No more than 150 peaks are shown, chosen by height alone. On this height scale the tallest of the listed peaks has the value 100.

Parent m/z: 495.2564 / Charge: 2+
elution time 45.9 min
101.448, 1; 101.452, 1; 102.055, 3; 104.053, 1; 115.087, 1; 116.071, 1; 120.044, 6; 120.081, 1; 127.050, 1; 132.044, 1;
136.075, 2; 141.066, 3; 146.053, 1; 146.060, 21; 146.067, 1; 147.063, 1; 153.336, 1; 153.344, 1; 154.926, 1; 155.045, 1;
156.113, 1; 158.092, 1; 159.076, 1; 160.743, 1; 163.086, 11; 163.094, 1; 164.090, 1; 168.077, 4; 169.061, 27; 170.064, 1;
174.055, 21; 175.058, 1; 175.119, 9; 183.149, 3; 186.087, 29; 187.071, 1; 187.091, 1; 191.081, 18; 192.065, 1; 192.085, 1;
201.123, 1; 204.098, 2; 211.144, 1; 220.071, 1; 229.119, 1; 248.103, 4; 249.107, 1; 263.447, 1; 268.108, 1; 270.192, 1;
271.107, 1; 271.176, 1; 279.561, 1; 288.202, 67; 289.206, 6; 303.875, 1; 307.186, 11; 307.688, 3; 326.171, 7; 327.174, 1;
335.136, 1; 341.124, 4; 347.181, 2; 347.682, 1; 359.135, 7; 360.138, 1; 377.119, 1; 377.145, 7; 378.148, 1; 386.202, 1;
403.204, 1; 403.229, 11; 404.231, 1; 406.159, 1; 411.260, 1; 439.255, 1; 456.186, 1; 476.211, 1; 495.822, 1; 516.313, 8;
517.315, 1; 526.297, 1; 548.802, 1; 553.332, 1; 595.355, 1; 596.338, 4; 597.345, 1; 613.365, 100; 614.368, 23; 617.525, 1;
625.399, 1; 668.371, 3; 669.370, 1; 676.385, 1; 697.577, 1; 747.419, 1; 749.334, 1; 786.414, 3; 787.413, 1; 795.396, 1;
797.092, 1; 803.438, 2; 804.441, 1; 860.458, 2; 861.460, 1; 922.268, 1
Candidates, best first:
1. EGW[+3.9949]PLDIR (90%)
Modified residues: oxidation to kynurenine on W3
Molecular formula: C44H68N12O14
Theoretical neutral mass: 988.4978 Da
Precursor error: +0.5 ppm
Protein match: Aconitate hydratase, mitochondrial (ACO2, Q99798)
Protein positions: 371-378
Precursor neutral mass: 988.498 Da
Residues whose order the peaks leave open: none
Fragment assignments: 613.365 y5, 288.202 y2, 169.061 b2-H2O, 614.368 y5 M+1, 307.186 y5++, 403.229 y3, 175.119 y1, 516.313 y4, 377.145 b3, 359.135 b3-H2O, 326.171 int PLD, 289.206 y2 M+1, 248.103 int GW[+3.9949], 596.338 y5-NH3, 786.414 y6-NH3, 307.688 y5++ M+1, 183.149 int PL-CO, 102.055 a1, 860.458 y7, 803.438 y6, 159.076 a2, 271.176 y2-NH3, 211.144 int PL, 595.355 y5-H2O, 439.255 int PLDI, 386.202 y3-NH3, 187.071 b2, 787.413 y6-NH3 M+1, 517.315 y4 M+1, 404.231 y3 M+1, 158.092 y1-NH3, 360.138 b3-H2O M+1, 597.345 y5-NH3 M+1, 170.064 b2-H2O M+1, 378.148 b3 M+1, 201.123 int LD-CO, 229.119 int LD, 456.186 b4-H2O, 861.460 y7 M+1, 249.107 int GW[+3.9949] M+1, 804.441 y6 M+1, 270.192 y2-H2O, 327.174 int PLD M+1

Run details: Species sampled: Homo sapiens. The sample: material: right atrium biopsy; clinical group: mitral valve regurgitation; fraction: 1. Digestion was done with trypsin. The measurements used Q Exactive as the mass spectrometer and HCD for fragmentation.